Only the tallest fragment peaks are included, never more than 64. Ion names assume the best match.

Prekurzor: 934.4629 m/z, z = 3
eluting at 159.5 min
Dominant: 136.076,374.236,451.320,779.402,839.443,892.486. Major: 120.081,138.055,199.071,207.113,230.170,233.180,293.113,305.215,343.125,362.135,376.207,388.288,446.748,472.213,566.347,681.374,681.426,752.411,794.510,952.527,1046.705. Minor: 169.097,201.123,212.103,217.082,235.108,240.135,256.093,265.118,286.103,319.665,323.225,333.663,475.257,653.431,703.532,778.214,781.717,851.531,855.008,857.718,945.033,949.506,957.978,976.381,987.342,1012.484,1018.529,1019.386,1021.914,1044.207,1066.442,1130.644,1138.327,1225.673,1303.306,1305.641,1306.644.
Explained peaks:
y1	451.320
y2	566.347
y3	681.374
y4	752.411
y5	839.443
y6	952.527
b1	472.213
b4	779.402
b5	892.486
b6	949.506
b4-98	681.426
b5-98	794.510
b6-98	851.531
b7-18	1018.529
b10-98	1225.673
b10-18	1305.641
int(SE-18)	199.071
int(LS)	201.123
int(AY-28)	207.113
int(SE)	217.082
int(AY)	235.108
int(YE-28)	265.118
int(YE)	293.113
imm. F	120.081
imm. Y	136.076
intact tag	305.215
b10-18 isotope	1306.644
Top candidate: (tmtpro)-S(ph)PPLIGSESAYESFLSADDK(tmtpro) (almost certain)
Formula: C109[13C]14H192N23[15N]4O44P
Monoisotopic mass: 2800.3705 Da
Matched intensity: 61%
Backbone bonds with an ion: 10 of 19
Organism: Homo sapiens
Order not fixed by the main ion series: P2-L4, S7-F14

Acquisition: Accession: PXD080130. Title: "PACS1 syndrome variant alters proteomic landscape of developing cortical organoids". The sample was prepared from Homo sapiens. Recorded for this sample: material: cortical organoids. Protease: trypsin. MS/MS on Orbitrap Fusion Lumos, fragmentation by HCD.